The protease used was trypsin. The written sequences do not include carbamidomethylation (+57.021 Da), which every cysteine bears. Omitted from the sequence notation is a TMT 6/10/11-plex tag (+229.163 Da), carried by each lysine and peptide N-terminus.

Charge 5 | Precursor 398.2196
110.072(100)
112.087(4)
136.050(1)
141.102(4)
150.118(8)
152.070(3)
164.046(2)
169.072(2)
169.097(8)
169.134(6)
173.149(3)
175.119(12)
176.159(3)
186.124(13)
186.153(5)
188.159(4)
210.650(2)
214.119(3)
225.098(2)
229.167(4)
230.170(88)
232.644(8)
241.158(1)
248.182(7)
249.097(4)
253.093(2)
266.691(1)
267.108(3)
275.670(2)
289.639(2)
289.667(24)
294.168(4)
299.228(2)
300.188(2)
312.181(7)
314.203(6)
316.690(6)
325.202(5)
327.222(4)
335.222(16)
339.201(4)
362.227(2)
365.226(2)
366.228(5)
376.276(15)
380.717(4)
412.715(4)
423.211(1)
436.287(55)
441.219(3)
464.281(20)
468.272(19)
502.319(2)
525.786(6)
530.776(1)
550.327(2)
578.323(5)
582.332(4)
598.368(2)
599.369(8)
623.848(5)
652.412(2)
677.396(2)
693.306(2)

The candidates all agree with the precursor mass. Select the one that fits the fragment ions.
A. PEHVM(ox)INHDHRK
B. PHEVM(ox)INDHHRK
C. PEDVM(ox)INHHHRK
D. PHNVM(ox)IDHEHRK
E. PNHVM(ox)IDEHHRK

Answer: D (PHNVM(ox)IDHEHRK).

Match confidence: confident
Matched peaks: 110.072 [imm. H] | 112.087 [imm. R-NH3] | 186.124 [int. NV-CO] | 214.119 [int. NV] | 225.098 [int. DH-CO] | 230.170 [whole tag] | 232.644 [b2(2+)] | 249.097 [int. HE-H2O] | 253.093 [int. DH] | 266.691 [y2(2+)] | 267.108 [int. HE] | 289.667 [b3(2+)] | 294.168 [int. HR] | 299.228 [a1] | 327.222 [b1] | 335.222 [y3(2+)] | 339.201 [b4(2+)] | 376.276 [y1] | 412.715 [b5(2+)] | 423.211 [int. EHR] | 436.287 [a2] | 464.281 [b2] | 468.272 [y5(2+)] | 525.786 [y6(2+)] | 550.327 [a3] | 578.323 [b3] | 582.332 [y7(2+)] | 652.412 [y3-NH3] | 677.396 [b4]